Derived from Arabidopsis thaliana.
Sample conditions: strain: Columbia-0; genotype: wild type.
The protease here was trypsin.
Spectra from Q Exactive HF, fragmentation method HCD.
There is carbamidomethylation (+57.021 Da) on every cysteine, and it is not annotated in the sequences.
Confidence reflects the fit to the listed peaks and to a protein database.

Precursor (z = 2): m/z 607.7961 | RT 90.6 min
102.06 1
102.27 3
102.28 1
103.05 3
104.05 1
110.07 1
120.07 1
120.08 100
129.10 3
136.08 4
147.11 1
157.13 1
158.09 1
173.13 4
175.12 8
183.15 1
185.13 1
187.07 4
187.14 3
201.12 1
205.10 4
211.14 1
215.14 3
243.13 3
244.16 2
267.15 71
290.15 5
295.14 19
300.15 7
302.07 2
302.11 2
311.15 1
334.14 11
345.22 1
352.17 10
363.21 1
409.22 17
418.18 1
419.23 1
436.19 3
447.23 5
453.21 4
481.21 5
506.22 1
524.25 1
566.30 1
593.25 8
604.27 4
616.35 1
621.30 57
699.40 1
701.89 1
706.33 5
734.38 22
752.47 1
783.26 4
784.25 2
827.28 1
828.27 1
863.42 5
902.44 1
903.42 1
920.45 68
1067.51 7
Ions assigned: 175.12 [y1]; 409.22 [y3]; 524.25 [y4]; 621.30 [y5]; 311.15 [y5²⁺]; 734.38 [y6]; 863.42 [y7]; 920.45 [y8]; 1067.51 [y9]; 295.14 [b2]; 352.17 [b3]; 481.21 [b4]; 158.09 [y1-NH3]; 604.27 [y5-NH3]; 902.44 [y8-H2O]; 903.42 [y8-NH3]; 267.15 [a2]; 453.21 [a4]; 183.15 [int(LP-CO)]; 187.07 [int(GE)]; 205.10 [int(FG)]; 211.14 [int(LP)]; 215.14 [int(EL-CO)]; 243.13 [int(EL)]; 300.15 [int(GEL)]; 334.14 [int(FGE)]; 447.23 [int(FGEL)]; 102.06 [E immonium]; 120.08 [F immonium]
Leading candidate: FFGELPDFSR (confidence 99%)
Modified residues: none
Formula: C58H79N13O16
Explained intensity: 85%
Bonds covered: 8 of 9
Observed mass: 1213.578 Da
Order not shown by the fragments: F8-S9